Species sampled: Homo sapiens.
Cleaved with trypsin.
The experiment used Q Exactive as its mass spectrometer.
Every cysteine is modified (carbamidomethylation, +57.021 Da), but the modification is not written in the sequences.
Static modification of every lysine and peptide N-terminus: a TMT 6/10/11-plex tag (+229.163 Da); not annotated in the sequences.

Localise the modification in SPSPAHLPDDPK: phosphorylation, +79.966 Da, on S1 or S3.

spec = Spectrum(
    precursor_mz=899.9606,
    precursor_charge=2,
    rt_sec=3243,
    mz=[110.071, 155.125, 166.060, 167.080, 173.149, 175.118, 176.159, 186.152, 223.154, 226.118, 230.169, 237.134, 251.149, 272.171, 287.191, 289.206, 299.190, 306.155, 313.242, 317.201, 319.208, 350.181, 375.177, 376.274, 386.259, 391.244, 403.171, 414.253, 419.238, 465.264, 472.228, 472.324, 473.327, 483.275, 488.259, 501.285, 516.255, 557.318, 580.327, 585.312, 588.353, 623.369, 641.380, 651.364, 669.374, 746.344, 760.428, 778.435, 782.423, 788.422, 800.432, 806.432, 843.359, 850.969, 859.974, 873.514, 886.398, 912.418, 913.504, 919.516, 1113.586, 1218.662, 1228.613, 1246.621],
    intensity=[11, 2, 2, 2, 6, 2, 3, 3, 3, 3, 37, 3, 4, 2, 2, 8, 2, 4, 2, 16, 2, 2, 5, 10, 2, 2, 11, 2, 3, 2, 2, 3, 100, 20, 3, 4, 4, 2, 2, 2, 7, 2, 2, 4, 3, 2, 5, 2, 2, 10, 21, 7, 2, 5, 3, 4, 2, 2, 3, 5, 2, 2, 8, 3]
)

So it is S3: SPS[Phospho]PAHLPDDPK. The site that agrees with b1 at 317.201 and b2 at 414.253 is S3 and not S1.

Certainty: confident
Matched peaks:
376.274,y1
473.327,y2
588.353,y3
800.432,y5
1218.662,y9
317.201,b1
414.253,b2
886.398,b6
782.423,y5-H2O
483.275,b3-H3PO4
580.327,b4-H3PO4
651.364,b5-H3PO4
788.422,b6-H3PO4
1113.586,b9-H3PO4
1228.613,b10-H3PO4
289.206,a1
386.259,a2
850.969,prec-H3PO4++
223.154,HL-CO internal
251.149,HL internal
306.155,PAH internal
419.238,PAHL internal
110.071,immonium H
230.169,intact tag